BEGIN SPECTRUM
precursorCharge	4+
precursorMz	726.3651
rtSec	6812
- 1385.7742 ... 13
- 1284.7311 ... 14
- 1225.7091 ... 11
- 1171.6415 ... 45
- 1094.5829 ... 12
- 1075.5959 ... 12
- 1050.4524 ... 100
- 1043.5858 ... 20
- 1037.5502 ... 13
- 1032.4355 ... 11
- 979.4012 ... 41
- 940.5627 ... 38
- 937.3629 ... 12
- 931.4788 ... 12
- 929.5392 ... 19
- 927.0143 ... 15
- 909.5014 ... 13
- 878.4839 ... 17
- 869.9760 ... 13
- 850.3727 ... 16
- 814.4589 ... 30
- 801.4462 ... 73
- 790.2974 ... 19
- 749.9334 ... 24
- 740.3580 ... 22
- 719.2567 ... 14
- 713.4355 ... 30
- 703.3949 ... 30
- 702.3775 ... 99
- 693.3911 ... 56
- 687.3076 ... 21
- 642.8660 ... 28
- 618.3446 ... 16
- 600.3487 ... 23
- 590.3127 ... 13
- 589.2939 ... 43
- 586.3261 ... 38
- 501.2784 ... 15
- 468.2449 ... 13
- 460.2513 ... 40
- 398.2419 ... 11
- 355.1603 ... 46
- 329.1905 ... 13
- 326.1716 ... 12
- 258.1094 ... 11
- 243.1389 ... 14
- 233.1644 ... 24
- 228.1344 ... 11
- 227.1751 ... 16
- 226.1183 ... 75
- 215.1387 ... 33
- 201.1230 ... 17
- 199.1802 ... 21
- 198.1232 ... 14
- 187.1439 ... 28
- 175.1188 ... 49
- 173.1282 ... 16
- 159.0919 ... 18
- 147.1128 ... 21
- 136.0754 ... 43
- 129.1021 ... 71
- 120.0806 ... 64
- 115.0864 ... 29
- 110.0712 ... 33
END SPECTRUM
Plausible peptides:
  LFSSHDYEAPQEITLGANKVIEGLDR (highly likely)
PTMs: none | Calculated monoisotopic mass: 2901.4509 Da | Error: -6.7 ppm | Intensity explained: 66% | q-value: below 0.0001 | Protein: Peptidyl-prolyl cis-trans isomerase FKBP10 (Fkbp10, Q61576) | Organism: Mus musculus | Observed mass: 2901.431 Da
Ions assigned: 110.0712: imm(H); 120.0806: imm(F); 136.0754: imm(Y); 175.1188: y(1); 187.1439: int. IT-CO; 198.1232: int. PQ-CO; 215.1387: int. IT; 226.1183: int. PQ; 233.1644: a(2); 258.1094: int. QE; 355.1603: int. PQE; 460.2513: y(4); 468.2449: int. PQEI; 586.3261: y(11)++; 589.2939: y(5); 618.3446: y(17)+++; 642.8660: y(12)++; 687.3076: b(6); 693.3911: y(13)++; 702.3775: y(6); 749.9334: y(14)++; 801.4462: y(7); 814.4589: y(15)++; 850.3727: b(7); 869.9760: y(16)-NH3++; 878.4839: y(16)++; 927.0143: y(17)++; 929.5392: y(8); 1032.4355: b(9)-H2O; 1043.5858: y(9); 1050.4524: b(9); 1171.6415: y(11); 1284.7311: y(12); 1385.7742: y(13)
Another precursor seems to contribute: LLNGINIIVATPGR (2+, m/z 725.94): 227.1751: b(2); 329.1905: y(3); 398.2419: b(4); 501.2784: y(5); 600.3487: y(6); 713.4355: y(7); 940.5627: y(9)

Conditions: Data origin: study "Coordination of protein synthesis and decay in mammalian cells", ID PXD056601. Organism of origin: Mus musculus. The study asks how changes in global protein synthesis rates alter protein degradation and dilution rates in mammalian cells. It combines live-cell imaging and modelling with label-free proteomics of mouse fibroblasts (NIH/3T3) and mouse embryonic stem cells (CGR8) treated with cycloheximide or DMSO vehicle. Digest: trypsin. MS/MS on Orbitrap Exploris 480, fragmentation by HCD.